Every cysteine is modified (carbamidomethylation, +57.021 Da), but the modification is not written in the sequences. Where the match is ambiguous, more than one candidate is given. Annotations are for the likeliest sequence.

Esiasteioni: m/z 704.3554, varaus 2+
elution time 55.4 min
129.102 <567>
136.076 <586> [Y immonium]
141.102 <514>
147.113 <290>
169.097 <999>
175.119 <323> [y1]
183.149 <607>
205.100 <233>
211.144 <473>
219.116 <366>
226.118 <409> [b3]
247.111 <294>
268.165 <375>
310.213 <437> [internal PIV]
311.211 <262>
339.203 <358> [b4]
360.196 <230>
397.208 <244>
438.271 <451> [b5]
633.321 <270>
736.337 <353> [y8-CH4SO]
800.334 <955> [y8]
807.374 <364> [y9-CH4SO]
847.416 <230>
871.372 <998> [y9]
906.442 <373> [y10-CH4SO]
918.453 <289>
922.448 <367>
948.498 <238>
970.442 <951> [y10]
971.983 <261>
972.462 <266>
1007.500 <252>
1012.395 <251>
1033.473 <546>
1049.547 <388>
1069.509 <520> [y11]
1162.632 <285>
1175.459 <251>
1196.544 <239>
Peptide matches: {"GAPIVVAGGYGM(ox)GSR": "90%"}
Modified residues: oxidation on M12; Molecular formula: C60H98N18O19S; Monoisotopic mass: 1406.6976 Da; Intensity explained: 42%; Bonds covered: 6 of 14; Measured neutral mass: 1406.696 Da; Order taken from the database: G1-P3, G8-S14

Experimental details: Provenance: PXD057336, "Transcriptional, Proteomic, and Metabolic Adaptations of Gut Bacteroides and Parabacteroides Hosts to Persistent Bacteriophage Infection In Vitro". Digestion was done with trypsin. MS2 spectra: HCD, acquired on Orbitrap Exploris 480.